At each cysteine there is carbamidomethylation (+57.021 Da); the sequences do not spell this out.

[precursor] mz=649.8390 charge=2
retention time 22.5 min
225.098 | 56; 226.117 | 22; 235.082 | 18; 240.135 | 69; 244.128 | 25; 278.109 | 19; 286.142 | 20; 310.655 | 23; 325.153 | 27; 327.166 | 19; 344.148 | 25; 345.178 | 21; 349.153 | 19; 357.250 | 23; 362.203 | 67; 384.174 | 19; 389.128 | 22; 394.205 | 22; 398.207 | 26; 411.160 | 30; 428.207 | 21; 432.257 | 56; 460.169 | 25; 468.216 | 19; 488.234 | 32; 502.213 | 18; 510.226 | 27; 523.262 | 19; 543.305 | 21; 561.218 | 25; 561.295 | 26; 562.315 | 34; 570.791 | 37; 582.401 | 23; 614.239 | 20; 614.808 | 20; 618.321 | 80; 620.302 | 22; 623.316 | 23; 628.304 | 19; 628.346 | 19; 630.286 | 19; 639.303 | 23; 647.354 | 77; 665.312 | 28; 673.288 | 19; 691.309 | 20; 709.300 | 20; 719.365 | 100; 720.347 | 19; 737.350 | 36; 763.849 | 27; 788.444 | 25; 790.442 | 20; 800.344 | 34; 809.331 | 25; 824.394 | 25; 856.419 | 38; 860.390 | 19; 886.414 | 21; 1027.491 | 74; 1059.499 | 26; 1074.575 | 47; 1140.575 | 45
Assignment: SHGEVNISLSQK
Probability: 99%
Modified residues: none
Elemental formula: C54H91N17O20
Calculated monoisotopic mass: 1297.6626 Da
Error: +0.6 ppm
Share of listed intensity explained: 18%
Cleavages seen: 6 of 11
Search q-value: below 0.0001
Precursor neutral mass: 1297.663 Da
Order taken from the database: S1-H2, G3-E4, N6-I7, S10-K12
Peak labels:
225.098	b2
345.178	y3-NH3
362.203	y3
411.160	b4
510.226	b5
562.315	y5
737.350	b7
824.394	b8
1074.575	y10

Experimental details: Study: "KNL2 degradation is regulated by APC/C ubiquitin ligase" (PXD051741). Material from Arabidopsis thaliana was analysed. The digest was prepared with trypsin. Mass spectrometer: maXis.